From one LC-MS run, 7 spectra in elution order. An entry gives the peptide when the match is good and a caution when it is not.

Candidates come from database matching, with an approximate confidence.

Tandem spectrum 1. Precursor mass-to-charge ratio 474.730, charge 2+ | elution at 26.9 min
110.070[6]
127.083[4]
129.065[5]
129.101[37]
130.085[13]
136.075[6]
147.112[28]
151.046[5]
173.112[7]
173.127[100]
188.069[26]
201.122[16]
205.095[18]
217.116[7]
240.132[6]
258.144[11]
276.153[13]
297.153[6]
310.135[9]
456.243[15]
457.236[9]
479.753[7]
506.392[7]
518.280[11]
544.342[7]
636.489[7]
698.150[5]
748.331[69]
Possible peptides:
1. SIDDLEEK (moderate, 80%)
Observed mass: 947.445 Da
Assignments:
147.112	y(1)
276.153	y(2)
518.280	y(4)
748.331	y(6)
201.122	b(2)
129.101	y(1)-H2O
130.085	y(1)-NH3
258.144	y(2)-H2O
173.127	a(2)

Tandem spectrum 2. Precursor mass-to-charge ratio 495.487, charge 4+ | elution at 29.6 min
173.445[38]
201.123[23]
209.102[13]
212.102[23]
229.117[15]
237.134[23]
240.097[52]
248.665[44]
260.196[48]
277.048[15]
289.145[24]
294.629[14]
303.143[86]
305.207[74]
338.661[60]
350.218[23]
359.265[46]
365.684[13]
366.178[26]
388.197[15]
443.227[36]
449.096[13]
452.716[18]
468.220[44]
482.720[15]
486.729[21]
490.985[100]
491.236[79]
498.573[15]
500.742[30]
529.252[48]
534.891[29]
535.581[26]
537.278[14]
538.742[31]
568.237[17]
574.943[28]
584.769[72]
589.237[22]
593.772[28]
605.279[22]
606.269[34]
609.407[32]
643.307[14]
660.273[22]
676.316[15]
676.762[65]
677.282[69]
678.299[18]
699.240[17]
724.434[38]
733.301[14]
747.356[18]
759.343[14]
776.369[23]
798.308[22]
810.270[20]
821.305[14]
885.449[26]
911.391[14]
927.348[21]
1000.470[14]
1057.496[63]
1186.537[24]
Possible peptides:
1. QQTQHAVEGDC(+58.01)DIHVLK (very strong, 99%)
Modifications: carboxymethylation on C11
Observed mass: 1977.919 Da
Residues whose order the peaks leave open: T3-Q4, H5-A6, L16-K17
Assignments:
260.196	y(2)
359.265	y(3)
248.665	y(4)²⁺
609.407	y(5)
305.207	y(5)²⁺
724.434	y(6)
885.449	y(7)
443.227	y(7)²⁺
1000.470	y(8)
500.742	y(8)²⁺
1057.496	y(9)
529.252	y(9)²⁺
1186.537	y(10)
593.772	y(10)²⁺
643.307	y(11)²⁺
747.356	y(13)²⁺
498.573	y(13)³⁺
574.943	y(15)³⁺
584.769	y(10)-H2O²⁺
240.097	b(2)-NH3
468.220	b(4)-H2O
605.279	b(5)-H2O
303.143	b(5)-H2O²⁺
676.316	b(6)-H2O
338.661	b(6)-H2O²⁺
776.369	b(7)-NH3
388.197	b(7)-H2O²⁺
452.716	b(8)-H2O²⁺
538.742	b(10)-H2O²⁺
676.762	b(12)-H2O²⁺
733.301	b(13)-H2O²⁺
490.985	parent-H2O⁴⁺
201.123	internal VE-CO
209.102	internal HA
229.117	internal VE
237.134	internal HV
277.048	internal DC(+58.01)
350.218	internal IHV
366.178	internal DIH
449.096	internal GDC(+58.01)D
491.236	parent-H2O⁴⁺ isotope

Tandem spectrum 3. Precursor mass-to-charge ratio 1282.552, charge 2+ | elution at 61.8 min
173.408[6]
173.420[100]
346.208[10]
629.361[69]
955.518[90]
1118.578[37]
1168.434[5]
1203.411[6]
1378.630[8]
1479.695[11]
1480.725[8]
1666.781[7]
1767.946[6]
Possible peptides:
1. VFC(+58.01)NM(+15.99)ETGETC(+58.01)VYPTQPSVAQK (weak, 60%)
Observed mass: 2563.089 Da
Assignments:
346.208	y(3)
629.361	y(6)
955.518	y(9)
1118.578	y(10)
1479.695	y(13)
1168.434	b(10)-H2O

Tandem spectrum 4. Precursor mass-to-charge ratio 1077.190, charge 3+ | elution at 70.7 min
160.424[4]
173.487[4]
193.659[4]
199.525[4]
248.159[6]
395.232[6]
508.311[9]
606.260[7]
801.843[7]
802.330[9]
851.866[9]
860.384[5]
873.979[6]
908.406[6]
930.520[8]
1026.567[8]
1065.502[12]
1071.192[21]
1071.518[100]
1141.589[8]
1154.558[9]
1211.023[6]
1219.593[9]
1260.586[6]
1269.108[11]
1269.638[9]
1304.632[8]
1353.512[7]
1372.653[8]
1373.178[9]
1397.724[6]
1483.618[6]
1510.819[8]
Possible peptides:
1. QQTQHAVEGDC(+58.01)DIHVLKQDGQFSVLFTK (strong, 90%)
Modifications: carboxymethylation on C11
Observed mass: 3228.548 Da
Residues whose order the peaks leave open: Q1-Q4, H5-E8, G9-D12, H14-V15, G20-V24, T27-K28
Assignments:
248.159	y(2)
395.232	y(3)
508.311	y(4)
1026.567	y(9)
1141.589	y(10)
1269.638	y(11)
1397.724	y(12)
1510.819	y(13)
873.979	y(15)²⁺
930.520	y(16)²⁺
1154.558	y(20)²⁺
1372.653	y(24)²⁺
1483.618	b(13)
860.384	b(15)²⁺
606.260	b(5)-NH3
1353.512	b(12)-NH3
801.843	b(14)-H2O²⁺
802.330	b(14)-NH3²⁺
851.866	b(15)-NH3²⁺
908.406	b(16)-NH3²⁺
1071.192	parent-H2O³⁺
1071.518	parent-NH3³⁺

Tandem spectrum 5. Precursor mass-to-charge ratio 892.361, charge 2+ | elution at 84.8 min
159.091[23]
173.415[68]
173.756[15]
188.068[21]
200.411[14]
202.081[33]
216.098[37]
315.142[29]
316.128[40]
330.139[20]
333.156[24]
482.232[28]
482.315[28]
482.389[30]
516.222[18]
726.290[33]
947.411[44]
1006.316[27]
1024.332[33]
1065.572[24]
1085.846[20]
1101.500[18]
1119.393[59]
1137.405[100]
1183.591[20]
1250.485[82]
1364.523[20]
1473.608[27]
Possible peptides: unassigned
Observed mass: 1782.707 Da

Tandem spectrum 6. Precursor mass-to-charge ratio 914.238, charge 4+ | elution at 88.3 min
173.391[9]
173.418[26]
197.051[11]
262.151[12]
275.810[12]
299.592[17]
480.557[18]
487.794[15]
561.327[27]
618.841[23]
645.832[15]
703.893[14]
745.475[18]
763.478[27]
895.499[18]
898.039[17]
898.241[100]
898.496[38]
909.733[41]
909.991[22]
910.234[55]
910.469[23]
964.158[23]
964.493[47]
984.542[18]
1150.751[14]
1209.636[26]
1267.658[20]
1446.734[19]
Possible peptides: no confident match
Observed mass: 3652.923 Da

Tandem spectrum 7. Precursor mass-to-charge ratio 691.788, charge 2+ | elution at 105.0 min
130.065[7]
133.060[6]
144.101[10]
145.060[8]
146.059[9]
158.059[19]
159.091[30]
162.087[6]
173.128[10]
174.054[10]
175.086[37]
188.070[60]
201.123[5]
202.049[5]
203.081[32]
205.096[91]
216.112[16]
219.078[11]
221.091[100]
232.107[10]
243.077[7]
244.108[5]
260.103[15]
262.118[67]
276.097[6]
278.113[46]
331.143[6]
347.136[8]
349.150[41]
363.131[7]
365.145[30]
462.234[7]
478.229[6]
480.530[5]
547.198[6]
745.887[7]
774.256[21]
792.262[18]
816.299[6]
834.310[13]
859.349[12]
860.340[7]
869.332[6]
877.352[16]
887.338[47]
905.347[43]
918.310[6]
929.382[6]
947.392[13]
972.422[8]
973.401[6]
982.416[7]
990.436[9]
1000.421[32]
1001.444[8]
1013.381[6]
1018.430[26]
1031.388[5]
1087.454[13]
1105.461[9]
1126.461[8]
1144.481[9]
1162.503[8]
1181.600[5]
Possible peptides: none found
Observed mass: 1381.561 Da

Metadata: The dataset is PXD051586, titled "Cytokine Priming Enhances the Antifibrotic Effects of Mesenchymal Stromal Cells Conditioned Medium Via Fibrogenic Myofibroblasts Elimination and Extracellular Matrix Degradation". Source species: Homo sapiens. Conditions of this sample: strain: adipose-derived mesenchymal stromal cells; material: conditioned medium; treatment: none (resting); extract: proteins retained on 3 kDa filter. Enzyme used for proteolysis: trypsin. Acquisition was done on Orbitrap Fusion.